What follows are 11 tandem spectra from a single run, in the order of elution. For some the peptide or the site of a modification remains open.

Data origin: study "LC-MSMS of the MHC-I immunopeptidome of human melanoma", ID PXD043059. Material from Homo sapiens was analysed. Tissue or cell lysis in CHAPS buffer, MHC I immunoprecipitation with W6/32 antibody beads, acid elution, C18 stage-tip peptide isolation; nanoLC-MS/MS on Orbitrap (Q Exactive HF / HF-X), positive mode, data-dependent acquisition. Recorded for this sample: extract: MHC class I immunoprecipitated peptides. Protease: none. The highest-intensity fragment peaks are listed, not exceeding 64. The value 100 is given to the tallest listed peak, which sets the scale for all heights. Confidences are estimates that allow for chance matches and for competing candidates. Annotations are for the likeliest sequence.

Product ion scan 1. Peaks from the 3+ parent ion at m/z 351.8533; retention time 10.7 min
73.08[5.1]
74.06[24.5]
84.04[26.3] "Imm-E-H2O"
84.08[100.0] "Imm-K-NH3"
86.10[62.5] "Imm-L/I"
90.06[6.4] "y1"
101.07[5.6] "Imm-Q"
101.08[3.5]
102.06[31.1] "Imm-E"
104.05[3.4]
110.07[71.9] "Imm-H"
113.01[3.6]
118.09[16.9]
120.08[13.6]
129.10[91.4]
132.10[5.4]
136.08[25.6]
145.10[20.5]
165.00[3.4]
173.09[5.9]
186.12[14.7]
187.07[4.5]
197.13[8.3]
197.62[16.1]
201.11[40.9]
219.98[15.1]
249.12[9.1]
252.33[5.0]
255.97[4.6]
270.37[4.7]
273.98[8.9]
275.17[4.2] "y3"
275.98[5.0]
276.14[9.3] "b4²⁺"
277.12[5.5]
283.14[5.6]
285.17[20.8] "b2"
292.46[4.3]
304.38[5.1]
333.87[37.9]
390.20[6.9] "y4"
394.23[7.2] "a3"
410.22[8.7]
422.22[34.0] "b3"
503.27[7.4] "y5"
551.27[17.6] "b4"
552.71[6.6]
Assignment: RQHEIDGKA
Probability: 0.95
Intensity explained: 49% | Bonds covered: 6 of 8 | Source protein: Sex comb on midleg-like protein 2 (SCML2, Q9UQR0) | Species: Homo sapiens | Residues the ladder does not order: R1-Q2, G7-K8

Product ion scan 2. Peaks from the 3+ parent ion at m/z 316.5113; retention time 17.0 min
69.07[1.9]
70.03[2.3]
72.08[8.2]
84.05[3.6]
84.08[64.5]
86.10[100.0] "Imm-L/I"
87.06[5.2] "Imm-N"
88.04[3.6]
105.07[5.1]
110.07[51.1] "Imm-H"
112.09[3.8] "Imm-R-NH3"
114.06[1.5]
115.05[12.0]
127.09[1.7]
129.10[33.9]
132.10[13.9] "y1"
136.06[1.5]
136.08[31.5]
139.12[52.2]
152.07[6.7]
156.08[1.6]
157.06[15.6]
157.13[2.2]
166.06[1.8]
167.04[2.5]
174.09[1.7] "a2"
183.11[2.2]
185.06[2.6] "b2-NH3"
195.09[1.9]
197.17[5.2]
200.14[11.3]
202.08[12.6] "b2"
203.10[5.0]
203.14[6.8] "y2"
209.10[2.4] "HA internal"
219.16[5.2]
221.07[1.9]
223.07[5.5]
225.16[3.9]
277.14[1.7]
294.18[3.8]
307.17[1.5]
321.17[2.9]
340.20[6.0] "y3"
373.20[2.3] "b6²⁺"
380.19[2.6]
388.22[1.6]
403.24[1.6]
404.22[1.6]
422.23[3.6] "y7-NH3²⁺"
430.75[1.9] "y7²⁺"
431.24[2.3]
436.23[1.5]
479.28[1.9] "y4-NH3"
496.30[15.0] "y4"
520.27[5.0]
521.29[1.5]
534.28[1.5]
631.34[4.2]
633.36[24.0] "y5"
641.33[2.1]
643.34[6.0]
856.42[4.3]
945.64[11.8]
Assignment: SNLHRHAL
Probability: 0.99
Intensity explained: 42% | Bonds covered: 7 of 7 | Source protein: Protocadherin Fat 1 (FAT1, Q14517) | Species: Homo sapiens | Residues the ladder does not order: none

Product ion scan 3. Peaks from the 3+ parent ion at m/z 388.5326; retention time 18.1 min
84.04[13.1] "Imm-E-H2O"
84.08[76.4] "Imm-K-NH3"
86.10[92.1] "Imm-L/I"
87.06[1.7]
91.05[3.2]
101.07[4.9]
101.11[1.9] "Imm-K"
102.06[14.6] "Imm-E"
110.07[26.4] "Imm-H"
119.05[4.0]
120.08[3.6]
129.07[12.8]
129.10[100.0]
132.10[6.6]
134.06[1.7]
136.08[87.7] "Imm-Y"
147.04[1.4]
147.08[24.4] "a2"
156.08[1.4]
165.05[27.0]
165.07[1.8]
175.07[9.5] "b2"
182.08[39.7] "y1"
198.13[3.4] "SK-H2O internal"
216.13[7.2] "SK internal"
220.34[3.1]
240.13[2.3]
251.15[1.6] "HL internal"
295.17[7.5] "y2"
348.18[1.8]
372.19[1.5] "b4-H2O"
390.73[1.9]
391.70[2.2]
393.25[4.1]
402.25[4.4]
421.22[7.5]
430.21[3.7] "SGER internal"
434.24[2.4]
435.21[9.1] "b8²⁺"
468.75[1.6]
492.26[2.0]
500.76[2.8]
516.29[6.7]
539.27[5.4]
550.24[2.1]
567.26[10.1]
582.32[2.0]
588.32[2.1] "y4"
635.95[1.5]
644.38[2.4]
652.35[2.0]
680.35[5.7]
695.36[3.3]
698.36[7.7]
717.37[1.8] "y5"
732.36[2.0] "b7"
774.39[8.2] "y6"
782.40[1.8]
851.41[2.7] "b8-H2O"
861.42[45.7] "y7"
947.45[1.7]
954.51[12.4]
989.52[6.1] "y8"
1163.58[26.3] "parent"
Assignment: SSKSGERHLY
Probability: 0.99
Intensity explained: 66% | Bonds covered: 8 of 9 | Source protein: General transcription factor 3C polypeptide 3 (GTF3C3, Q9Y5Q9) | Species: Homo sapiens | Residues the ladder does not order: none

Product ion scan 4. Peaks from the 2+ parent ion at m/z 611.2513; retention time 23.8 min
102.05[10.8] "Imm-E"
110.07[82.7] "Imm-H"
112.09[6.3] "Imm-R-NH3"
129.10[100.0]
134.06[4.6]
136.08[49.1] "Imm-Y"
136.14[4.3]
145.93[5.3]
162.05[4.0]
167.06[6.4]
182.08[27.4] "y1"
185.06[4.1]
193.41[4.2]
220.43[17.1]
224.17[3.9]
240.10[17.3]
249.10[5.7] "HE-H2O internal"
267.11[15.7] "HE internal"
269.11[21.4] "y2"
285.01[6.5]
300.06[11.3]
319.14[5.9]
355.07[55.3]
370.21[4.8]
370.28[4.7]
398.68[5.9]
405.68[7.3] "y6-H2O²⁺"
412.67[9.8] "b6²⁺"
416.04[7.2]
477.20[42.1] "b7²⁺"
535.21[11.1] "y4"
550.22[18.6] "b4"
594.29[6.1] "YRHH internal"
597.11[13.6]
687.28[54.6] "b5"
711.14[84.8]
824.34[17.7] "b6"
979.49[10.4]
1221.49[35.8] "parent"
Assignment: DDYRHHESY
Probability: 0.85
Intensity explained: 53% | Bonds covered: 5 of 8 | Source protein: Coiled-coil domain-containing protein 80 (CCDC80, Q76M96) | Species: Homo sapiens | Residues the ladder does not order: D1-R4

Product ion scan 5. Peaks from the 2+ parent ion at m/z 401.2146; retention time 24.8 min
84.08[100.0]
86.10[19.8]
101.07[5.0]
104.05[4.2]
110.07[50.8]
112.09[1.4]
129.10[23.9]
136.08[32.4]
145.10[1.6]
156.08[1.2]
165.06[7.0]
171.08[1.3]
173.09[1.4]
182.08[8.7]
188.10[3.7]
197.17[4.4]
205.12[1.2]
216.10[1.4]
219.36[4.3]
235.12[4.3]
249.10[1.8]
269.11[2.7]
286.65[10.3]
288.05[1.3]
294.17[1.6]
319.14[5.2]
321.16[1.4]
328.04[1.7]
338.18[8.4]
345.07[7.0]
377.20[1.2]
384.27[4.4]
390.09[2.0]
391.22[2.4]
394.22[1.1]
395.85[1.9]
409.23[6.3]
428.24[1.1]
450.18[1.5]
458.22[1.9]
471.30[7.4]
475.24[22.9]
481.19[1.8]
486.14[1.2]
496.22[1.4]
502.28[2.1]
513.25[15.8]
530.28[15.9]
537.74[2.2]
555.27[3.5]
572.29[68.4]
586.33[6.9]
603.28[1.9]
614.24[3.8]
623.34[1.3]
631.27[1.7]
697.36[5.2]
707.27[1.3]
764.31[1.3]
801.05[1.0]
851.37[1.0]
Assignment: unidentified

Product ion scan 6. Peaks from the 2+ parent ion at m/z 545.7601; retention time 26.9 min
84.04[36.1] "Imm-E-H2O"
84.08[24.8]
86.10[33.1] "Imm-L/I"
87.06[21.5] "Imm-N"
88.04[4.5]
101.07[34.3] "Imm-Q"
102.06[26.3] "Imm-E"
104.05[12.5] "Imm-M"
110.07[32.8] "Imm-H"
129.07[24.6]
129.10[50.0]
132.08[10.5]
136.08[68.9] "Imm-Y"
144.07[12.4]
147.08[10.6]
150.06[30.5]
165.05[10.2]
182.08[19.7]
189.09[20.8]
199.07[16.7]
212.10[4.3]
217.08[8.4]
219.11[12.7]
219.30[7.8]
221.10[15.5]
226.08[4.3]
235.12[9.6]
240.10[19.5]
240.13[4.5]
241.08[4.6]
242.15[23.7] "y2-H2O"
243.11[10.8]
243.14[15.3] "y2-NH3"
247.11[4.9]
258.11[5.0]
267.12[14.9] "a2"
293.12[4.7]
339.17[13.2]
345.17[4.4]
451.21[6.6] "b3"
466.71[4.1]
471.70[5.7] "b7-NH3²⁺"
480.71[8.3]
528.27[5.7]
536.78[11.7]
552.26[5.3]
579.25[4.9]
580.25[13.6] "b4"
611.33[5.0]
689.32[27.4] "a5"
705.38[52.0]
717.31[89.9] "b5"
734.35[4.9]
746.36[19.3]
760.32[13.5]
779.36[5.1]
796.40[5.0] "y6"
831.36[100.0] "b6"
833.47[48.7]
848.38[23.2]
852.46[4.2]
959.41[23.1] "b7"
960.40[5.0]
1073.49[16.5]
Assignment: YMREHNQL
Probability: 0.95
Intensity explained: 49% | Bonds covered: 6 of 7 | Source protein: Transmembrane glycoprotein NMB (GPNMB, Q14956) | Species: Homo sapiens | Residues the ladder does not order: Y1-M2

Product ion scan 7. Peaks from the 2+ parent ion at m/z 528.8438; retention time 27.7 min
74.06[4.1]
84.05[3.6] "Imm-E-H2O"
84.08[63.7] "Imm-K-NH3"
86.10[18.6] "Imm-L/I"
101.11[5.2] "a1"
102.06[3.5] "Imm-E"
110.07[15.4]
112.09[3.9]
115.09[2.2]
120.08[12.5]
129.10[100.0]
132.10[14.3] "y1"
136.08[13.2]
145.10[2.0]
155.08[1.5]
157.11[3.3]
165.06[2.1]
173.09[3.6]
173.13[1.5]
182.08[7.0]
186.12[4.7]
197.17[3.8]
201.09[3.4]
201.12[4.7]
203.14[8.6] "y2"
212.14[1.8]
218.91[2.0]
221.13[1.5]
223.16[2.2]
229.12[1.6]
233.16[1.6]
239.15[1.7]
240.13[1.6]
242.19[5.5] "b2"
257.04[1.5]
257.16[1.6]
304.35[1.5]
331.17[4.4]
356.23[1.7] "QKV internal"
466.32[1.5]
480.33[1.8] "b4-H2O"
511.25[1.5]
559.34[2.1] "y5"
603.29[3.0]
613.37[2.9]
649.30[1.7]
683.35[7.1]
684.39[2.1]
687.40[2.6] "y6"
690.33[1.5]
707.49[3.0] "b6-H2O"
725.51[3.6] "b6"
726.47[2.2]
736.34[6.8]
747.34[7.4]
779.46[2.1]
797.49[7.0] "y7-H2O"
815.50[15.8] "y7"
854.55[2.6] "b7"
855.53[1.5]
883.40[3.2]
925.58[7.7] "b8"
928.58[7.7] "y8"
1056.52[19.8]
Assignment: KLKQKVEAL
Probability: 0.95
Intensity explained: 39% | Bonds covered: 7 of 8 | Source protein: Presequence protease, mitochondrial (PITRM1, Q5JRX3) | Species: Homo sapiens | Residues the ladder does not order: K5-V6

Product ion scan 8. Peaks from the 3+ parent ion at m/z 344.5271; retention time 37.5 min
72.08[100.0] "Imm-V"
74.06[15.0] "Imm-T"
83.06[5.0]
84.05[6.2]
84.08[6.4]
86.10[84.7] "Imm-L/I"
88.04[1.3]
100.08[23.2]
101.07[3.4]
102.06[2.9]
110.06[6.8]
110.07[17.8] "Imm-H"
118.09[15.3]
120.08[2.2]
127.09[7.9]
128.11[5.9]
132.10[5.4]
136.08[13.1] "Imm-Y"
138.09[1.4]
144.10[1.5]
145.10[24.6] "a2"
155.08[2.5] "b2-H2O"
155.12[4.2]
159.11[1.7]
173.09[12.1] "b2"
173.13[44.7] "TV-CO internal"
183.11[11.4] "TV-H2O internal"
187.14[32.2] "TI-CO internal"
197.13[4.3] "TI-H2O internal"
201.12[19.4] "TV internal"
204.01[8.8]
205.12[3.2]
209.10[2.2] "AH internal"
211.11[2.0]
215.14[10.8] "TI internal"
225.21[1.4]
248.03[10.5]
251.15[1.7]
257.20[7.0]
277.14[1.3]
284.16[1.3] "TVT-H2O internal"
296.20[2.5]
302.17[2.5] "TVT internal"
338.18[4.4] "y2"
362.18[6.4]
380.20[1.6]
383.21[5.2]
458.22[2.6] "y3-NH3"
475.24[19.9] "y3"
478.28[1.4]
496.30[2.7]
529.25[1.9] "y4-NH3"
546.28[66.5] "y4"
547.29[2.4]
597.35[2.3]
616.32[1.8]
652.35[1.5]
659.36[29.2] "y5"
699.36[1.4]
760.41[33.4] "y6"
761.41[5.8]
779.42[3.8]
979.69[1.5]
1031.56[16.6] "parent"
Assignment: ATVTIAHRY
Probability: 0.98
Intensity explained: 76% | Bonds covered: 6 of 8 | Source protein: Bifunctional methylenetetrahydrofolate dehydrogenase/cyclohydrolase 2, mitochondrial (MTHFD2L, Q9H903) | Species: Homo sapiens | Residues the ladder does not order: A1-T2, R8-Y9

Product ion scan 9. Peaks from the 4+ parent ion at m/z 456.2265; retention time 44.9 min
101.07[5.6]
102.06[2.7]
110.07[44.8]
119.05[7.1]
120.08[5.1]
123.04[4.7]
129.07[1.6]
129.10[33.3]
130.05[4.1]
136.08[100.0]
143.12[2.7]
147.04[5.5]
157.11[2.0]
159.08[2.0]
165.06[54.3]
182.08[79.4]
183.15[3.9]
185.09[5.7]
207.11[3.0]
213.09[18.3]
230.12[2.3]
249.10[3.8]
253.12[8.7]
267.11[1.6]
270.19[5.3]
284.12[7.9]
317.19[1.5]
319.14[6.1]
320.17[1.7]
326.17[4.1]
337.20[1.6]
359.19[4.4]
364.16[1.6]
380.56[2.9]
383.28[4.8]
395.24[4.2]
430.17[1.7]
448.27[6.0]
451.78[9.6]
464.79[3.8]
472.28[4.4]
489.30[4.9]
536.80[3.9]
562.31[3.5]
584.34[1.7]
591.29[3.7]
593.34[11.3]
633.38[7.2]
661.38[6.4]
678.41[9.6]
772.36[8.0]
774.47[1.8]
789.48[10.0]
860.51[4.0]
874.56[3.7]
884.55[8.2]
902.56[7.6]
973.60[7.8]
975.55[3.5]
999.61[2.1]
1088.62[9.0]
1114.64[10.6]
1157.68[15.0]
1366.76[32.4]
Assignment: unknown
A peptide near this m/z would explain some peaks: RYKNVKLPDAY (3+, m/z 456.26): y1 = 182.08, y2 = 253.12, b2 = 320.17, b3 = 448.27, b4 = 562.31, b5 = 661.38, b6 = 789.48, b7 = 902.56, b8 = 999.61, b9 = 1114.64

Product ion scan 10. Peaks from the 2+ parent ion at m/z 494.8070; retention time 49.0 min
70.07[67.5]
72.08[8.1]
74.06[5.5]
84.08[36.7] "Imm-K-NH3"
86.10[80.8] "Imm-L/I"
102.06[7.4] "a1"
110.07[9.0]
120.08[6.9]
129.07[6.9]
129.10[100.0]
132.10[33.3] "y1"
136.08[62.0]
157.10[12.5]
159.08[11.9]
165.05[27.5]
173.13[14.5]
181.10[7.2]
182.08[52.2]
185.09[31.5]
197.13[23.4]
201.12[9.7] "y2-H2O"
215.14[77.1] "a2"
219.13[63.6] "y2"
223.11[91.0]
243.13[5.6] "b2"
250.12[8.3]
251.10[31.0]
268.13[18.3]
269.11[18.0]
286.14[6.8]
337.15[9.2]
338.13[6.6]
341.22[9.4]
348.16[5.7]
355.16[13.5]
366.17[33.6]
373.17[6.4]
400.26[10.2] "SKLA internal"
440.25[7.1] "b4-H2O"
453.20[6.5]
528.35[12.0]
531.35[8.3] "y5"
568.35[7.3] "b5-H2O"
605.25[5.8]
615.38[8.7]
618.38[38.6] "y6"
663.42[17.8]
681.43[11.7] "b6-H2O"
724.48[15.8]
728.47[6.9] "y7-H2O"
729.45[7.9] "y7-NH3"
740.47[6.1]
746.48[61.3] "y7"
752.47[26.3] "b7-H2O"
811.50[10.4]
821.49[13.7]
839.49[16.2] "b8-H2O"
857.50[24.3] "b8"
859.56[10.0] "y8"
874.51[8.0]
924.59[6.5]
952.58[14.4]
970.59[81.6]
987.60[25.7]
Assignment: EIKSKLASL
Probability: 0.98
Intensity explained: 37% | Bonds covered: 6 of 8 | Source protein: DNA polymerase epsilon catalytic subunit A (POLE, Q07864) | Species: Homo sapiens | Residues the ladder does not order: K5-A7

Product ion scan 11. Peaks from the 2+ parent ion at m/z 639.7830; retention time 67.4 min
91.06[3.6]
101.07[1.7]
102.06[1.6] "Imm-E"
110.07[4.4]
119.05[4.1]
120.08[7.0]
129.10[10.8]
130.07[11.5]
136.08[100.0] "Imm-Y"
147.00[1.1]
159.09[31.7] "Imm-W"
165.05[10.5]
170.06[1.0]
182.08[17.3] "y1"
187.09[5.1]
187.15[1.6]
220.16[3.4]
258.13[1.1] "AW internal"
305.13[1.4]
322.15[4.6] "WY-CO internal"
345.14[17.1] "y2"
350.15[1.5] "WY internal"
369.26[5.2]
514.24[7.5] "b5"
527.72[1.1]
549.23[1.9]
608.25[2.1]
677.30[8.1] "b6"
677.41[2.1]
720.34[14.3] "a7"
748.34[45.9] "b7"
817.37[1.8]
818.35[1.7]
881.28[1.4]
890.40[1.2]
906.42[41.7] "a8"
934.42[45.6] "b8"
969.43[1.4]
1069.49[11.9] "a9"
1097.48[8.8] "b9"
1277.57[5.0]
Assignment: RGNGEYAWYY
Probability: 0.95
Intensity explained: 80% | Bonds covered: 5 of 9 | Source protein: E3 ubiquitin-protein ligase RNF146 (RNF146, Q9NTX7) | Species: Homo sapiens | Residues the ladder does not order: R1-E5